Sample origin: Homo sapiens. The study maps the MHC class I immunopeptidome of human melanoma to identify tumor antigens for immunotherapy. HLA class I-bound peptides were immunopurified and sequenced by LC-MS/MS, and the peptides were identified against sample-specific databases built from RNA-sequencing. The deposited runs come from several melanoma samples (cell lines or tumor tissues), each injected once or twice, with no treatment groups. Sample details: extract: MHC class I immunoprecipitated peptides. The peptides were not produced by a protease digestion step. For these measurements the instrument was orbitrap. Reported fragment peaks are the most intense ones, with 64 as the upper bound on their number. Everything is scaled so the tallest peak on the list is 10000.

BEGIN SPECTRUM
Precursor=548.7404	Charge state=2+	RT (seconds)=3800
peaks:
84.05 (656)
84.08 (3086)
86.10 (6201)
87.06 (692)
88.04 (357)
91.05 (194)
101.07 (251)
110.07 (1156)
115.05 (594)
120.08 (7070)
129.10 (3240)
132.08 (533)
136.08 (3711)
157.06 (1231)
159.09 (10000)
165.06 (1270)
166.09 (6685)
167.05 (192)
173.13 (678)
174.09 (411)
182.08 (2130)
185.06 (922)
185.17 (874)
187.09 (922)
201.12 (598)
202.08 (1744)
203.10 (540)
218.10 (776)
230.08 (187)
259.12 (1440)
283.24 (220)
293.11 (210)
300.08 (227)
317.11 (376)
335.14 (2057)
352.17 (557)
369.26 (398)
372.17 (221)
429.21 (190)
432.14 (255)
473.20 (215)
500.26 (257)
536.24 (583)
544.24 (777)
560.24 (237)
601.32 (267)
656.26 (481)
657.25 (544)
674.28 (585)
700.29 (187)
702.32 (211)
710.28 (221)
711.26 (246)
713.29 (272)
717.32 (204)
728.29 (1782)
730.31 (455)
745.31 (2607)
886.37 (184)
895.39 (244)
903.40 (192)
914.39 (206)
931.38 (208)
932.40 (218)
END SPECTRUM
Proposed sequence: SNDDKNAWF
Confidence in the match: 99%
Modifications: none
Elemental formula: C48H65N13O17
Intensity explained: 54%
Backbone bonds with an ion: 7 of 8
Protein match: E3 ubiquitin-protein ligase HECTD1 (HECTD1, Q9ULT8)
Residues: 1129-1137
Organism: Homo sapiens
Peak assignments: W immonium 159.09 | F immonium 120.08 | y1 166.09 | K-NH3 immonium 84.08 | b7 745.31 | b7-NH3 728.29 | b2 202.08 | b2-NH3 185.06 | N immonium 87.06 | b6 674.28 | y2 352.17 | b6-NH3 657.25 | b6-H2O 656.26 | a2 174.09 | b3 317.11 | D immonium 88.04 | internal KNAW 500.26 | b4 432.14 | y7 895.39 | b5 560.24 | b3-NH3 300.08 | internal NAW 372.17 | internal NDDK 473.20 | b8 931.38 | a7 717.32 | a8 903.40 | internal DKNA 429.21 | internal ND 230.08